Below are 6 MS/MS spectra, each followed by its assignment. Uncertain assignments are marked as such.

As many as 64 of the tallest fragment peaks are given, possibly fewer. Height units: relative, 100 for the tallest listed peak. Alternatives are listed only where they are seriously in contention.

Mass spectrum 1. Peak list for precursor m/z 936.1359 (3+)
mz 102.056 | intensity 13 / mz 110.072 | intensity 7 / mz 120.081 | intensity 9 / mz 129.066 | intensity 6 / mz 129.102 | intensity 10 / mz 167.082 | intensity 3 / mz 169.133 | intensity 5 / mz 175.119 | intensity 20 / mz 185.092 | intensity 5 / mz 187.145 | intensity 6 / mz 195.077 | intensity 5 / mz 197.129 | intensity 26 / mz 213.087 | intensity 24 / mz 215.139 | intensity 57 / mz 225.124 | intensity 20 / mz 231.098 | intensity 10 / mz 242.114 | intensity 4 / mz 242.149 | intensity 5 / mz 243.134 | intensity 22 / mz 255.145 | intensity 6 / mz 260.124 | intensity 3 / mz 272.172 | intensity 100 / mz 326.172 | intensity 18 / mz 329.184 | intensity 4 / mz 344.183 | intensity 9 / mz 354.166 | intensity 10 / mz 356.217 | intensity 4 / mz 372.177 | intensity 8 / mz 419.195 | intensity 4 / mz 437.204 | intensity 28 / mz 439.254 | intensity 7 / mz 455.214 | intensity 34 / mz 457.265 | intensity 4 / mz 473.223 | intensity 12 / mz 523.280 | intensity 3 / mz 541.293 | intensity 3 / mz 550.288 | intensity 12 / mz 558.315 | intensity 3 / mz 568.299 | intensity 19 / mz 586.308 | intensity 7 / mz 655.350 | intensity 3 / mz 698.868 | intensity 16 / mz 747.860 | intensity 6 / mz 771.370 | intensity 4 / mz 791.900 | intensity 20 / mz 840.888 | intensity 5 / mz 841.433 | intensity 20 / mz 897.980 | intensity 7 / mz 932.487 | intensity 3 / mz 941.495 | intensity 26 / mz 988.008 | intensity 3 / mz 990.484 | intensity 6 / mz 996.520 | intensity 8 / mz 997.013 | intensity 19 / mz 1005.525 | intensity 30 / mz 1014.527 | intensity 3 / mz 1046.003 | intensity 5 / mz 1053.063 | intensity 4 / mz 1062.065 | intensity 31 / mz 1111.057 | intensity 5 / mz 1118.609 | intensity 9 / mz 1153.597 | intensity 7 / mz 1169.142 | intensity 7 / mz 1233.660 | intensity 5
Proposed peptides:
* EIETLIQSLVGESRPVSVSTGANS[Phospho]PR	70%
* EIETLIQSLVGESRPVSVS[Phospho]TGANSPR	20%
* EIETLIQSLVGESRPVSVST[Phospho]GANSPR	10%
The fragments leave the site open.
Protein match: Cytoplasmic dynein 1 intermediate chain 2 (ro-6, Q7S2K7) | Precursor neutral mass: 2805.386 Da
Marked peaks for the leading candidate: 102.056 (a1) | 129.066 (int(GA)) | 169.133 (int(PV-28)) | 175.119 (y1) | 197.129 (int(PV)) | 213.087 (int(ET-18)) | 215.139 (a2) | 225.124 (b2-18) | 231.098 (int(ET)) | 242.149 (int(IQ)) | 243.134 (b2) | 255.145 (y2-17) | 272.172 (y2) | 329.184 (int(IQS)) | 344.183 (a3) | 354.166 (b3-18) | 372.177 (b3) | 455.214 (b4-18) | 457.265 (int(IETL)) | 473.223 (b4) | 558.315 (a5) | 568.299 (b5-18) | 586.308 (b5) | 655.350 (y13-98(2+)) | 698.868 (y14-98(2+)) | 747.860 (y14(2+)) | 771.370 (y8-98) | 791.900 (y16-98(2+)) | 840.888 (y16(2+)) | 841.433 (y17-98(2+)) | 897.980 (y18-98(2+)) | 941.495 (y19-98(2+)) | 990.484 (y19(2+)) | 1005.525 (y20-98(2+)) | 1046.003 (y20-17(2+)) | 1062.065 (y21-98(2+)) | 1111.057 (y21(2+)) | 1153.597 (y12-98) | 1233.660 (y24-98(2+))

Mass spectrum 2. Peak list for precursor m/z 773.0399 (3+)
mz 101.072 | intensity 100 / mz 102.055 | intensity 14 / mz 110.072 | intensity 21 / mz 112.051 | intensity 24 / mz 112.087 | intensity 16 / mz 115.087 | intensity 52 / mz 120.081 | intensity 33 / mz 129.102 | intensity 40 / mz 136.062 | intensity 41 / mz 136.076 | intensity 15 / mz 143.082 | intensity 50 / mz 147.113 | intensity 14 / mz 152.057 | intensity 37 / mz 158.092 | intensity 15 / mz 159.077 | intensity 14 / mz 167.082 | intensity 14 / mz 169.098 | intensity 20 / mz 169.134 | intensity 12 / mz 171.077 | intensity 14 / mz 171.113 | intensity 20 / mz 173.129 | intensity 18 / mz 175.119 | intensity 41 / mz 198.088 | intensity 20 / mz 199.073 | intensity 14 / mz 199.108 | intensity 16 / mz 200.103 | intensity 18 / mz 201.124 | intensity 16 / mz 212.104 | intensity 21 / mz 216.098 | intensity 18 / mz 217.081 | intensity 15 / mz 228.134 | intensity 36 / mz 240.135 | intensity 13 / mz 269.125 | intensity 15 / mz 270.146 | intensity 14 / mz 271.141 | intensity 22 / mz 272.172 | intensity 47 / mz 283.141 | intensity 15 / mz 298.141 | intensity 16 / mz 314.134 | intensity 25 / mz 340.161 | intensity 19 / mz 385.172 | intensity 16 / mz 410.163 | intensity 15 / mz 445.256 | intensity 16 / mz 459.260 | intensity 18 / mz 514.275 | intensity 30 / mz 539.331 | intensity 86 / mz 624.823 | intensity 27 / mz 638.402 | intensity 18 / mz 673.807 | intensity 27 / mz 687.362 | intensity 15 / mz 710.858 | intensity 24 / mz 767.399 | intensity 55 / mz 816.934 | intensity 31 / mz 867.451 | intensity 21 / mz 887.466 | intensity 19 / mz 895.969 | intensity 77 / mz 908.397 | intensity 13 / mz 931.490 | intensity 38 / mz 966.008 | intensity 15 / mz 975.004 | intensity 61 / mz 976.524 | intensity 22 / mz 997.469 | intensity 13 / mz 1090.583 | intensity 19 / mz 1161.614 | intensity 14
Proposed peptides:
* AAQSAGTVLSNSPIRHDS[Phospho]VNGR	90%
* AAQSAGTVLSNS[Phospho]PIRHDSVNGR	5%
The fragments leave the site open.
Protein match: Uncharacterized protein (NCU01729, V5IN99) | Precursor neutral mass: 2316.098 Da
Marked peaks for the leading candidate: 101.072 (imm(Q)) | 110.072 (imm(H)) | 112.087 (imm(R-17)) | 115.087 (a2) | 143.082 (b2) | 158.092 (y1-17) | 175.119 (y1) | 198.088 (int(SAG-18)) | 216.098 (int(SAG)) | 271.141 (b3) | 340.161 (b4-18) | 445.256 (y4) | 514.275 (y5-98) | 710.858 (y13-98(2+)) | 767.399 (y14-98(2+)) | 816.934 (y15-98(2+)) | 867.451 (y16-98(2+)) | 895.969 (y17-98(2+)) | 931.490 (y18-98(2+)) | 975.004 (y19-98(2+))

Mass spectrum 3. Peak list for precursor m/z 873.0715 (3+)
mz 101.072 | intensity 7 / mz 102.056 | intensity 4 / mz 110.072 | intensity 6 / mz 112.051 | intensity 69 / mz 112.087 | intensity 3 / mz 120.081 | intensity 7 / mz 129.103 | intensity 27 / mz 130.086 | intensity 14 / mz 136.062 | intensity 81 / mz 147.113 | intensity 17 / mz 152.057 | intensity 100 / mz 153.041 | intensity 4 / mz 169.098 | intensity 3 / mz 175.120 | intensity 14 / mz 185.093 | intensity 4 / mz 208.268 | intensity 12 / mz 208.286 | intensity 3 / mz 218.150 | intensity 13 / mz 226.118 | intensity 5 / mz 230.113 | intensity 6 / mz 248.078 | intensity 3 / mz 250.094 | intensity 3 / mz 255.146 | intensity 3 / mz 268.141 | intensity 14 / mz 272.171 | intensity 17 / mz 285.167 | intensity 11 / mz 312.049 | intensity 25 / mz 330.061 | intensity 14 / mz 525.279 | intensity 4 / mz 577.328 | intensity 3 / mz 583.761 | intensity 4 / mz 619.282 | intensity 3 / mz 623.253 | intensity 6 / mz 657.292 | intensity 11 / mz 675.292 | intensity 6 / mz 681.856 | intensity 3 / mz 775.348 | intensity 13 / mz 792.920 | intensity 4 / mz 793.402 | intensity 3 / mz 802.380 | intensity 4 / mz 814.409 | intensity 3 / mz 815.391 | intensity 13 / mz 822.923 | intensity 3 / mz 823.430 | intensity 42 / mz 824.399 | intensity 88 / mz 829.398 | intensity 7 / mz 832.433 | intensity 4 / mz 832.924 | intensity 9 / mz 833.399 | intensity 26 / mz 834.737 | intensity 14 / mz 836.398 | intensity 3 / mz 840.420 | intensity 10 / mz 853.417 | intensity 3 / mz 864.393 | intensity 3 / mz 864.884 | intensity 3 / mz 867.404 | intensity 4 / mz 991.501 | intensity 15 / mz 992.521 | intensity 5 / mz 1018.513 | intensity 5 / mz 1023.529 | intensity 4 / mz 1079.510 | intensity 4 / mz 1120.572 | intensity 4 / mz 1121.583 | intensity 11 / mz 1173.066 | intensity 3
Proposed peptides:
* QRPAPTSDDS[Phospho]EAEIAARPNANQAK	85%
* something else	15%
Protein match: Rad50/SbcC-type AAA domain-containing protein (NCU02402, Q7S4N3) | Precursor neutral mass: 2616.193 Da
Marked peaks: 101.072 (a1) | 102.056 (imm(E)) | 112.087 (imm(R-17)) | 129.103 (y1-18) | 130.086 (y1-17) | 147.113 (y1) | 218.150 (y2) | 268.141 (b2-17) | 285.167 (b2) | 577.328 (y11(2+)) | 583.761 (b11-98(2+)) | 619.282 (b12-98(2+)) | 836.398 (b8-17) | 840.420 (precursor-98(3+)) | 853.417 (b8) | 867.404 (precursor-17(3+)) | 1023.529 (y10-17)

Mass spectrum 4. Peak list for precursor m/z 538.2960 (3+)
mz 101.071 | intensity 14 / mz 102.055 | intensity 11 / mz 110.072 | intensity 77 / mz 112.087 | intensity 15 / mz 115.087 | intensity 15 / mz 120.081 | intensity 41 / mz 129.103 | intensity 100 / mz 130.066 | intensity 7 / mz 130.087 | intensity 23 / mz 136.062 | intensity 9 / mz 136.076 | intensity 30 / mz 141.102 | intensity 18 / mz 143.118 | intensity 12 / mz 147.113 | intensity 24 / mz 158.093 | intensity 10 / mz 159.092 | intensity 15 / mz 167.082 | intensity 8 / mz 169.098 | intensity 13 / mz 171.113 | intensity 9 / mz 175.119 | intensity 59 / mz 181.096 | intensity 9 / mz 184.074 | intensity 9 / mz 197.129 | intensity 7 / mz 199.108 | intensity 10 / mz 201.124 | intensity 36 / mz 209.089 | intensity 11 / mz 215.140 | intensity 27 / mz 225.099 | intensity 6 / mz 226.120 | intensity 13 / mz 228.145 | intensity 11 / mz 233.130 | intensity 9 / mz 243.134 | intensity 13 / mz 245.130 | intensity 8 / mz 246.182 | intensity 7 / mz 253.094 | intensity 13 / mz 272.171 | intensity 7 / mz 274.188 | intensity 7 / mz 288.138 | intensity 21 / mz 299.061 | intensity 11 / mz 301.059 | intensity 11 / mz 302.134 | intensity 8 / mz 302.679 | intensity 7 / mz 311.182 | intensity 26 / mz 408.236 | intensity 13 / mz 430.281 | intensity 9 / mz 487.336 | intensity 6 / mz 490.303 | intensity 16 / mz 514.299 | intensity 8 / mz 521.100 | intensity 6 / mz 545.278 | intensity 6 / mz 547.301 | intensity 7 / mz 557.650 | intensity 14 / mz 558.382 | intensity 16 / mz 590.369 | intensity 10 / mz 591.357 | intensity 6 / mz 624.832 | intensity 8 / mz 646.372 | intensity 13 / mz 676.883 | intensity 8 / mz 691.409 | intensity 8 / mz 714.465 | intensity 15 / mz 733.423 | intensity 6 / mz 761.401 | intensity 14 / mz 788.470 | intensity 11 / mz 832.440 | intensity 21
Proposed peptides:
* RAT[Phospho]PPPAQGVAALRK	90%
Protein match: Uncharacterized protein (NCU05265, Q7S8C0) | Precursor neutral mass: 1611.866 Da
Marked peaks: 101.071 (imm(Q)) | 112.087 (imm(R-17)) | 129.103 (y1-18) | 130.087 (y1-17) | 147.113 (y1) | 228.145 (b2) | 302.134 (b5(2+)) | 311.182 (b3-98) | 408.236 (b4-98) | 487.336 (y4) | 558.382 (y5) | 714.465 (y7)

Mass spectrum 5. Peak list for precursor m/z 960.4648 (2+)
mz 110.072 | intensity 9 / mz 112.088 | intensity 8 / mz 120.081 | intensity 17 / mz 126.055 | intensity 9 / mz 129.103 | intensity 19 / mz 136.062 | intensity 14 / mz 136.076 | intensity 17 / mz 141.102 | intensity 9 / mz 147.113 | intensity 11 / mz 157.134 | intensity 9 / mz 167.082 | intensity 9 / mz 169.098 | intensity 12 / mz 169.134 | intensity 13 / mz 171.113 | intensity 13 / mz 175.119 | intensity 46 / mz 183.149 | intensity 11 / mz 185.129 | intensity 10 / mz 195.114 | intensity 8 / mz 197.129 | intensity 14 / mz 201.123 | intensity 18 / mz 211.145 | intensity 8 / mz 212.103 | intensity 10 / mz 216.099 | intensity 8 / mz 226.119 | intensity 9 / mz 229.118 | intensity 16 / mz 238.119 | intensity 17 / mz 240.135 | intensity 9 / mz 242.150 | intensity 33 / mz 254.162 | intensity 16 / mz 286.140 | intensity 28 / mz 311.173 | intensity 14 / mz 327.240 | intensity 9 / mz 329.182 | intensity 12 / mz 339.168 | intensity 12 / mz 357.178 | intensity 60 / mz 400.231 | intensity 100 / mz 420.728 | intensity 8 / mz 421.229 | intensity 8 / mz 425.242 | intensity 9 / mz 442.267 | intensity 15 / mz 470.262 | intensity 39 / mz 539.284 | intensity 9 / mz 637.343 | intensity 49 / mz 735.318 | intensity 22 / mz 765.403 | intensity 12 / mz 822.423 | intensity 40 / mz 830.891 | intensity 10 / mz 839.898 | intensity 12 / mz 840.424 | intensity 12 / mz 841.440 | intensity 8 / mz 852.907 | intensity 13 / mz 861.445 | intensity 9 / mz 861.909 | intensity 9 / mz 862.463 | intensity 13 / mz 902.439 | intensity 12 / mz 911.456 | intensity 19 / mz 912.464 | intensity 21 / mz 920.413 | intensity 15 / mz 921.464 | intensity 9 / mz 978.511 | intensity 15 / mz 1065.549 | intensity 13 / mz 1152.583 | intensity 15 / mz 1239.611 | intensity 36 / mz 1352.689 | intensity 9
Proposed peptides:
* LDLGAISSSGVGGAPGT[Phospho]PQR	99%
Protein match: AP-3 complex subunit delta (NCU04652, Q1K6G3) | Precursor neutral mass: 1918.915 Da
Marked peaks: 112.088 (imm(R-17)) | 141.102 (int(AP-28)) | 157.134 (int(AI-28)) | 169.098 (int(AP)) | 171.113 (int(LG)) | 175.119 (y1) | 185.129 (int(AI)) | 201.123 (a2) | 226.119 (int(PQ)) | 229.118 (b2) | 242.150 (int(LGA)) | 286.140 (int(DLG)) | 329.182 (int(GAIS)) | 357.178 (int(DLGA)) | 400.231 (y3) | 442.267 (a5) | 470.262 (b5) | 637.343 (y6-98) | 735.318 (y6) | 765.403 (y8-98) | 822.423 (y9-98) | 978.511 (y11-98) | 1065.549 (y12-98) | 1152.583 (y13-98) | 1239.611 (y14-98) | 1352.689 (y15-98)

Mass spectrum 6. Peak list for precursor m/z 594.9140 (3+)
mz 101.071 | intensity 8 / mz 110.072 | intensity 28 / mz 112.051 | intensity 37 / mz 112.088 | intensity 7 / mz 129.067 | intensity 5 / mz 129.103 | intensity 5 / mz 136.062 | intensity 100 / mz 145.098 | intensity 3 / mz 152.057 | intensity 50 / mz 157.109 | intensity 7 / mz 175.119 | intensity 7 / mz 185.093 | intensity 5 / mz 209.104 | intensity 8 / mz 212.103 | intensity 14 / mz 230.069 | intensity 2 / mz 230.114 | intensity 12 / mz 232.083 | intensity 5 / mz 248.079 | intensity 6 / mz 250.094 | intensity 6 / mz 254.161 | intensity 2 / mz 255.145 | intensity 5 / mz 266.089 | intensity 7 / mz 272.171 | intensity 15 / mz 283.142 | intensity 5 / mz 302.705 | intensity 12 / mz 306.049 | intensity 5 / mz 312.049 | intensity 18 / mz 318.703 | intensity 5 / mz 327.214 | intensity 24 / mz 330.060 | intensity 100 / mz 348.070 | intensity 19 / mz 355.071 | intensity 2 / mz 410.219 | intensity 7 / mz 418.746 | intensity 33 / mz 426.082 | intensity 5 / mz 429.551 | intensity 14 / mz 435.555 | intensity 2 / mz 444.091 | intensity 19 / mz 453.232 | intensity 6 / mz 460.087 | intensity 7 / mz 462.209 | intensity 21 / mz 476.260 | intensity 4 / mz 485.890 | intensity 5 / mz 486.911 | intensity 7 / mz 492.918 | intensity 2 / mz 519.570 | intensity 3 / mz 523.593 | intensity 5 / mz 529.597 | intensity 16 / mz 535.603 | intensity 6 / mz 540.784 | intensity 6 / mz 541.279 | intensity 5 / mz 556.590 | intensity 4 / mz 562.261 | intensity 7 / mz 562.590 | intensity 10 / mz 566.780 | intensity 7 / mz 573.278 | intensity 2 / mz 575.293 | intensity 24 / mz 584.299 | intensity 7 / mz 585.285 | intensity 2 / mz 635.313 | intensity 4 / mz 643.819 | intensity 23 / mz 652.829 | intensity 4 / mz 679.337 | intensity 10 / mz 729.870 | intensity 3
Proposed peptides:
* GAT[Phospho]AHSEDGGS[Phospho]PKRPR	98%
Protein match: Glc8 protein (NCU08859, V5ILS5) | Precursor neutral mass: 1781.720 Da
Marked peaks: 101.071 (a2) | 110.072 (imm(H)) | 112.088 (imm(R-17)) | 129.067 (b2) | 157.109 (y1-18) | 175.119 (y1) | 212.103 (b3-98) | 254.161 (y2-18) | 255.145 (y2-17) | 272.171 (y2) | 283.142 (b4-98) | 318.703 (y5-17(2+)) | 327.214 (y5(2+)) | 418.746 (y8-98(2+)) | 476.260 (y9-98(2+)) | 540.784 (y10-98(2+)) | 562.261 (precursor-98(3+)) | 562.590 (precursor-98(3+) isotope) | 584.299 (y11-98(2+)) | 652.829 (y12-98(2+))

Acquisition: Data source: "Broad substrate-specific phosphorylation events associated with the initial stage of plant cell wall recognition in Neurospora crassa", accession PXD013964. Sample from Neurospora crassa. Cleaved with trypsin. What were the spectra measured on? Q Exactive.